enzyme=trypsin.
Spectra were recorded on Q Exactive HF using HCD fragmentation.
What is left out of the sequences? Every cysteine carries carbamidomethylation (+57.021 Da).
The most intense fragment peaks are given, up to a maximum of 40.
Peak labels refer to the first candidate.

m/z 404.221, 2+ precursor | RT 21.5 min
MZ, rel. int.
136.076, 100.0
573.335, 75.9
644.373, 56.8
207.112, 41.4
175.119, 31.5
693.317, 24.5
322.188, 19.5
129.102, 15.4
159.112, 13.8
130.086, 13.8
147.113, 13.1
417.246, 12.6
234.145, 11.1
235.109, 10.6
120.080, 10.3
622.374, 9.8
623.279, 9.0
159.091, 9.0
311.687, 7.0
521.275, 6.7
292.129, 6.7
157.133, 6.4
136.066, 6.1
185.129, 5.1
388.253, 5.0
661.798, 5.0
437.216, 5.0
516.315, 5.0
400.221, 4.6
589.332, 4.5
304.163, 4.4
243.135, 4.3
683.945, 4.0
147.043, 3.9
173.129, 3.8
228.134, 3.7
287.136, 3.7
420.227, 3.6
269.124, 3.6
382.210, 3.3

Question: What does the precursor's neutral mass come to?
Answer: Result 806.427 Da; calc: (m/z − 1.00728) × 2.

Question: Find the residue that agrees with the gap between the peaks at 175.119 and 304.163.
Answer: Gap: 129.044 | Match: glutamate (E) | Residue mass: 129.043

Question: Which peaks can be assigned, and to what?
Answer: 136.076 [immonium Y] | 175.119 [y1] | 207.112 [a2] | 228.134 [internal AGV] | 235.109 [b2] | 243.135 [internal IE] | 287.136 [y2-NH3] | 292.129 [b3] | 304.163 [y2] | 400.221 [y3-NH3] | 417.246 [y3] | 516.315 [y4] | 573.335 [y5] | 644.373 [y6]

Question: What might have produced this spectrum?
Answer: YAGVIER
Assignment confidence: 99%
Runners-up: none found

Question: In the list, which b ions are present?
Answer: b2 and b3.

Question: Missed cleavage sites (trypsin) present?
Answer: It has none.

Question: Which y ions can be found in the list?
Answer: y1, y2, y3, y4, y5 and y6.